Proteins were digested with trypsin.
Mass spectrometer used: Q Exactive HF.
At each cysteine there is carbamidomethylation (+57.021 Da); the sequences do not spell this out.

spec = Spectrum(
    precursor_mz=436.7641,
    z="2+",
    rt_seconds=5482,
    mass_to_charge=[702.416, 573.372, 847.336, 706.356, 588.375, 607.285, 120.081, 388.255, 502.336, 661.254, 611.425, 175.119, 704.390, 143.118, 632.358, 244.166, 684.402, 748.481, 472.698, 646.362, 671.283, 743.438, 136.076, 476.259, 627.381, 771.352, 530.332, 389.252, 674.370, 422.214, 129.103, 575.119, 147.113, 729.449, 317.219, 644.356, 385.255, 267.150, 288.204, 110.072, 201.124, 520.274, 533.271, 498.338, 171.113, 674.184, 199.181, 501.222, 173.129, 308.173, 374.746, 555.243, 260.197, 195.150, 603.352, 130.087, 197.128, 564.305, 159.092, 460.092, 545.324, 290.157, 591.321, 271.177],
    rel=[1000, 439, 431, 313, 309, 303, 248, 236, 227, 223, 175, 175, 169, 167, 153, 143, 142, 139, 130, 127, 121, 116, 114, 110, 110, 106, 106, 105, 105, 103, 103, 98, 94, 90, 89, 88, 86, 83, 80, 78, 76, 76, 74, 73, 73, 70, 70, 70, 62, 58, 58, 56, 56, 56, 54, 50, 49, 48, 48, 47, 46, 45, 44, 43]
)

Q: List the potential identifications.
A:
  GLEALTLR: 0.99

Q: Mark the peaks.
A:
ion	m/z
a2	143.118
b2	171.113
y1	175.119
y2-NH3	271.177
y2	288.204
y3	389.252
y4	502.336
y5	573.372
y6-H2O	684.402
y6	702.416